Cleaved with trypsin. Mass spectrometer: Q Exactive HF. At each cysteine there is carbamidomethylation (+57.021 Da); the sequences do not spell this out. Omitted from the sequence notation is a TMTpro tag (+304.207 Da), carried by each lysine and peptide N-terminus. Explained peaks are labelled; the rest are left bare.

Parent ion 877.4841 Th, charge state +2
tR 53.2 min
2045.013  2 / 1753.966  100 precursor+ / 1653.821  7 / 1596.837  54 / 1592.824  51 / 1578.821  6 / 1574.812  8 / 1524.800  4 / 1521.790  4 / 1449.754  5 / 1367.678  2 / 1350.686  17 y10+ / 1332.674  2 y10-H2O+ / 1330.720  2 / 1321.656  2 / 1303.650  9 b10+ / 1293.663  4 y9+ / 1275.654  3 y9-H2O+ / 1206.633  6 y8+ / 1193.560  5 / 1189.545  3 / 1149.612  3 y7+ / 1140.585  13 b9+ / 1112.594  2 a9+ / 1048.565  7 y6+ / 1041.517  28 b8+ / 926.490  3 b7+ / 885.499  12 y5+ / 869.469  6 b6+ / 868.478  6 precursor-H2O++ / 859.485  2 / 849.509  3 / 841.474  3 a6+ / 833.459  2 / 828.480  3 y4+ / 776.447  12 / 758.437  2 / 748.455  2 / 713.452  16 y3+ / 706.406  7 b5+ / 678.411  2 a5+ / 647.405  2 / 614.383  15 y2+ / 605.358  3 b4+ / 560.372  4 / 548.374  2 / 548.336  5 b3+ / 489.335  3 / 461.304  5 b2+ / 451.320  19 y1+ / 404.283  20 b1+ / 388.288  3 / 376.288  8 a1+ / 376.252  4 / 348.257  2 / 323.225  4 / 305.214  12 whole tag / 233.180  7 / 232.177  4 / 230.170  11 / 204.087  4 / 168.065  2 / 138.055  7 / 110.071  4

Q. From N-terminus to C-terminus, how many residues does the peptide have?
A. 11 amino acid residues.

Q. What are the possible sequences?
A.
1. VGSGTYGDVYK: 0.99

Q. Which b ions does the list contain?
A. b1, b2, b3, b4, b5, b6, b7, b8, b9 and b10.